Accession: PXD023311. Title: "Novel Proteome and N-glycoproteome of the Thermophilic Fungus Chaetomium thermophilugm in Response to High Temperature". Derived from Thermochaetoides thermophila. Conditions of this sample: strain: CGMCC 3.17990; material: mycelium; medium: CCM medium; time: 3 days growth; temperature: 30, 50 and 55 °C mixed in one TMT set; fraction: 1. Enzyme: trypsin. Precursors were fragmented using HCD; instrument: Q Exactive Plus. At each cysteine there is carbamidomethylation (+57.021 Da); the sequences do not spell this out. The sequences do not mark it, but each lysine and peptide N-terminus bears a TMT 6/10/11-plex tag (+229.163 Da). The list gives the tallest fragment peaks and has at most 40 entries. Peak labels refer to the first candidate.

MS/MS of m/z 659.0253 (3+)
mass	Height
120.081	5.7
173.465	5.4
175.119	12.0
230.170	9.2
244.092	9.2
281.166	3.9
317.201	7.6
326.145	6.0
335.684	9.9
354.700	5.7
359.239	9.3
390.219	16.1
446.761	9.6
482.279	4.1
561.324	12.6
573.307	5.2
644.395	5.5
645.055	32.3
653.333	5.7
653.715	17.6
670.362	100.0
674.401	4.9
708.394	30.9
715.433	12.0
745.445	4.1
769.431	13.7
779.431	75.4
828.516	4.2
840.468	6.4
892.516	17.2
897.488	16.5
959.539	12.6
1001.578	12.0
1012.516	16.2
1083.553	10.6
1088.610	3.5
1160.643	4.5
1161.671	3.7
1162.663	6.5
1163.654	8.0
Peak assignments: 175.119 is y1 +R; 573.307 is y5; 670.362 is y6 +P; 335.684 is y6++; 769.431 is y7 +V; 840.468 is y8 +A; 897.488 is y9 +G; 1012.516 is y10 +D; 1083.553 is y11 +A; 561.324 is b3 +M[Oxidation]LA; 708.394 is b4 +F; 779.431 is b5 +A; 892.516 is b6 +I; 653.333 is y6-NH3; 644.395 is b4-CH4SO; 715.433 is b5-CH4SO; 828.516 is b6-CH4SO; 244.092 is int. ADG; 326.145 is int. PNN; 120.081 is imm. F; 230.170 is tag ion
Top hit: M[Oxidation]LAFAIADGAVPNNIGR
Reliability: 99%
Modified residues: oxidation on M1
Formula: C84[13C]4H144N23[15N]O25S
Calculated mass: 1974.0560 Da
Precursor mass error: -1.0 ppm
Source protein: Alanine--tRNA ligase (ALA1, G0SF58)
Protein positions: 451-467
Taxon: Chaetomium thermophilum
Precursor neutral mass: 1974.054 Da
Order not shown by the fragments: M1-A3, N13-G16